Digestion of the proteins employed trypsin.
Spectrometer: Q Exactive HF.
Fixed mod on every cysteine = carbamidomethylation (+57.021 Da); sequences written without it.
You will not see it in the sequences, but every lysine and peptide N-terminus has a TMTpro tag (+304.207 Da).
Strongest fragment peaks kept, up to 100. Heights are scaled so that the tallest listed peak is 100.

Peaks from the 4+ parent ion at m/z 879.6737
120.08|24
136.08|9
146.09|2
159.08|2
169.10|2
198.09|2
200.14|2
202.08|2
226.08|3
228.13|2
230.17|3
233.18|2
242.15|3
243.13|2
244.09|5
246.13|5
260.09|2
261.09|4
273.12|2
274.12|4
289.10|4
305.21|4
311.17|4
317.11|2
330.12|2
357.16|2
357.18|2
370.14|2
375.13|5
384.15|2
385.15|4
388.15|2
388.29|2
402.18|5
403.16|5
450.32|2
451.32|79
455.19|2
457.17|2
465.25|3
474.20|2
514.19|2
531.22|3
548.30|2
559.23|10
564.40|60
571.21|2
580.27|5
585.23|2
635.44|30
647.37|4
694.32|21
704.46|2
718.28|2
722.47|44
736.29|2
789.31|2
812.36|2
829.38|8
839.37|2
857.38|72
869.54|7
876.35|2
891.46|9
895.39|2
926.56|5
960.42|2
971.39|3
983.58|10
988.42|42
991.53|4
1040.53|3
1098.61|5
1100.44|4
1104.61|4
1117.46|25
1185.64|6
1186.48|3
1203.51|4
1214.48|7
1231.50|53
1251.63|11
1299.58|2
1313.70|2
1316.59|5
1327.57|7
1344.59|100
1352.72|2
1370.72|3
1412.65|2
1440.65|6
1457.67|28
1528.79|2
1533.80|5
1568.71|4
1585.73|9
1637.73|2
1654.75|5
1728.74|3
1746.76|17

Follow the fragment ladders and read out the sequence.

Given a precursor m/z of 879.6737 and a charge of 4+, the neutral mass equals 3514.666 Da.

y ladder as read from the C-terminus, with water plus a proton (19.018) as the base:
y1 451.32: +432.30 = K(+304.21)
y2 564.40: +113.08 = L/I
y3 635.44: +71.04 = A
y4 722.47: +87.03 = S
y5 869.54: +147.07 = F
y6 926.56: +57.02 = G
y7 983.58: +57.02 = G
y8 1098.61: +115.03 = D
y9 1185.64: +87.03 = S
y(n) 1313.70: +128.06 = a gap (could be Q, or A + G, in either order)
y(n) 1370.72: +57.02 = G
y(n) 1528.79: +158.07 = a gap (could be A + S, or G + T, in either order)
Beyond the last y ion, up to the whole peptide (MH+): 1986.88 = unidentified residues

The b ions, taken from the N-terminus, build up from a proton (1.007):
b1 465.25: +464.24 = C(+57.02) with the terminal +304.21
b2 580.27: +115.02 = D
b3 694.32: +114.05 = N
b4 857.38: +163.06 = Y
b5 988.42: +131.04 = M
b6 1117.46: +129.04 = E
b7 1231.50: +114.04 = N
b8 1344.59: +113.09 = L/I
b9 1457.67: +113.08 = L/I
b10 1585.73: +128.06 = Q

From b 1585.73, y 1528.79 and the neutral mass: 402.16 = unidentified residues

Sequence with mass gaps: CDNYMENLLQ[402.16][158.07]G[128.06]SDGGFSALK. L stands for leucine or isoleucine, which have the same mass.

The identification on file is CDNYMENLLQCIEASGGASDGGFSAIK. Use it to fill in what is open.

402.16 Da is C(+57.02)IE, whose residues add up to 402.157.
158.07 Da is AS, whose residues add up to 158.069.
128.06 Da is GA, whose residues add up to 128.059.
The whole peptide comes to 3514.666 Da, against 3514.666 measured.

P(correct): 99%
Marked peaks: [(1344.59, "b_8"), (451.32, "y_1"), (857.38, "b_4"), (564.40, "y_2"), (1231.50, "b_7"), (722.47, "y_4"), (988.42, "b_5"), (635.44, "y_3"), (1457.67, "b_9"), (1117.46, "b_6"), (120.08, "F immonium"), (694.32, "b_3"), (983.58, "y_7"), (136.08, "Y immonium"), (1585.73, "b_10"), (829.38, "a_4"), (869.54, "y_5"), (1214.48, "b_7-17"), (1327.57, "b_8-17"), (1440.65, "b_9-17"), (1185.64, "y_9"), (403.16, "int. CIE"), (926.56, "y_6"), (375.13, "int. MEN"), (1316.59, "a_8"), (580.27, "b_2"), (244.09, "int. EN"), (1098.61, "y_8"), (246.13, "int. CI-28"), (402.18, "int. LQC"), (274.12, "int. CI"), (1568.71, "b_10-17"), (289.10, "int. QC"), (261.09, "int. ME"), (1203.51, "a_7"), (385.15, "int. CIE-18"), (1100.44, "b_6-17"), (305.21, "whole tag"), (1728.74, "b_11-17"), (226.08, "int. EN-18"), (242.15, "int. LQ"), (1370.72, "y_12"), (531.22, "int. QCIE"), (465.25, "b_1"), (971.39, "b_5-17"), (960.42, "a_5"), (704.46, "y_4-18"), (200.14, "int. NL-28"), (273.12, "int. ASGG"), (474.20, "int. CIEA"), (1528.79, "y_14"), (243.13, "int. IE"), (1313.70, "y_11"), (159.08, "int. AS"), (357.18, "int. ENL"), (202.08, "int. SGG"), (839.37, "b_4-18"), (317.11, "int. SDGG"), (228.13, "int. NL"), (1352.72, "y_12-18")]